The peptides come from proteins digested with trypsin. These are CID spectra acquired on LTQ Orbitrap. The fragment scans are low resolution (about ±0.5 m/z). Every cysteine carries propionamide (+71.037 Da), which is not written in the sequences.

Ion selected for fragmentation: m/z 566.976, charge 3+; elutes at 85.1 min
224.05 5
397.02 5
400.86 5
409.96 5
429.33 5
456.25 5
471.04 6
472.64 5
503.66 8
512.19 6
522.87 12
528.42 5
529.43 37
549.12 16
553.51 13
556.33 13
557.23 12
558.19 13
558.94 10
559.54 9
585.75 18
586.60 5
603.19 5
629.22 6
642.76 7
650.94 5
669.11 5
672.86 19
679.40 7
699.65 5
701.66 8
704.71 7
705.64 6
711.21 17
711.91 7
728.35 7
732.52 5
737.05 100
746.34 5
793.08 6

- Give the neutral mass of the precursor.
  Multiplying (m/z − 1.00728) by 3 gives a neutral mass of 1697.906 Da.

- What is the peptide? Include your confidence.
  LLDEGRSGDNIGALLR, very strong

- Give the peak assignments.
  528.42: b5, 529.43: y5, 585.75: b11(2+), 679.40: y13(2+), 737.05: y14(2+)

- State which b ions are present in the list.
  b5 and b11.